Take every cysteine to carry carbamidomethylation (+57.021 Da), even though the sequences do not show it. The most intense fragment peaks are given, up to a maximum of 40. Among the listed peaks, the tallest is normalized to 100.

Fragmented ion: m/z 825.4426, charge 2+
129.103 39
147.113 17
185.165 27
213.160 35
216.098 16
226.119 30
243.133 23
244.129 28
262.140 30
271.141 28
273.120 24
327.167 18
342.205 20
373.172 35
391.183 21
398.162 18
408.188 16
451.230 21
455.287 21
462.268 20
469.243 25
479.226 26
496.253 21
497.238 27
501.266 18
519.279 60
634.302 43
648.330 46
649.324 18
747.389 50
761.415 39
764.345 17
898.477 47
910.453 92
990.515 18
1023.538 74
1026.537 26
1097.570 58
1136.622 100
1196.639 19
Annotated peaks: 147.113 (y1); 262.140 (y2); 391.183 (y3); 519.279 (y4); 634.302 (y5); 747.389 (y6); 910.453 (y7); 1023.538 (y8); 1136.622 (y9); 244.129 (b3); 129.103 (y1-H2O); 373.172 (y3-H2O); 501.266 (y4-H2O); 226.119 (b3-H2O); 496.253 (b6-H2O); 497.238 (b6-NH3); 185.165 (int VL-CO); 213.160 (int VL); 216.098 (int TN); 271.141 (int NGV); 273.120 (int TNG)
Hits:
* AATNGVLLYLDKEDK [high, 99%]
Error: +2.1 ppm | Protein: Cerebellin-4 (CBLN4, Q9NTU7) | Location: 160-174 | Protein's organism: Homo sapiens | Observed mass: 1648.871 Da | Residues the ladder does not order: A1-T3, N4-V6

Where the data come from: This one is from Homo sapiens. Precursors were fragmented using HCD.